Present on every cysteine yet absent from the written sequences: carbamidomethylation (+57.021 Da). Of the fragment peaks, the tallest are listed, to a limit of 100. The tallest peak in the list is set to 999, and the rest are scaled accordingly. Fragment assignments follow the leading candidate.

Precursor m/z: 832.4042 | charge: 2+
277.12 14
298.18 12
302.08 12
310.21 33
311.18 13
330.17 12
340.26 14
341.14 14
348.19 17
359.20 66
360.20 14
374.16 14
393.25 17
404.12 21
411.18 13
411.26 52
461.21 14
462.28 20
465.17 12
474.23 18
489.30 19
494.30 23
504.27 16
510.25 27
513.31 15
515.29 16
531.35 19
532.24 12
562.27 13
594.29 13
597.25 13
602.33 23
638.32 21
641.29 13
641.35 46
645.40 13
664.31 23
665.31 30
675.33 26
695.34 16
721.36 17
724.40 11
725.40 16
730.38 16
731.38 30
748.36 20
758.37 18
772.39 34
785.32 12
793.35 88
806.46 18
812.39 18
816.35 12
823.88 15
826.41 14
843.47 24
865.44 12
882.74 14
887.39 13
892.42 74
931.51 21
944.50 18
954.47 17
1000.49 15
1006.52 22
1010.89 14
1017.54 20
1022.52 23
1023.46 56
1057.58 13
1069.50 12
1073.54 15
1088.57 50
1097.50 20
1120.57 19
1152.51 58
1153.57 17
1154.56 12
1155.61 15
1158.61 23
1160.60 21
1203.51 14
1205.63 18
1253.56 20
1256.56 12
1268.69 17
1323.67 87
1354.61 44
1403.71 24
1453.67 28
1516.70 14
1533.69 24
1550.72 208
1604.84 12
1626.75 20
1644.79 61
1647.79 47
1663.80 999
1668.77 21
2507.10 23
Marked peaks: internal-PVT at 298.18, b3 at 310.21, b4-18 at 393.25, b4 at 411.26, internal-TEMV at 461.21, b5-18 at 494.30, y4 at 504.27, b6 at 641.35, y5 at 664.31, b7 at 772.39, y6 at 793.35, precursor-17^2 at 823.88, y7 at 892.42, b9 at 1000.49, y8 at 1023.46, y9 at 1152.51, y10 at 1253.56, y11 at 1354.61, y12 at 1453.67, y13-17 at 1533.69, y13 at 1550.72, precursor at 1663.80
Likeliest peptide: LPVTTEMVECSLER
ID confidence: 0.99
PTMs: only the fixed ones
Monoisotopic mass: 1662.7957 Da
Explained intensity: 55%
Bond coverage: 10 of 13
Species: Homo sapiens

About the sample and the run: The sample originates from Homo sapiens. enzyme=trypsin. The measurements were made on timsTOF Pro. Fragment peaks have been charge-reduced to 1+ wherever their charge could be determined.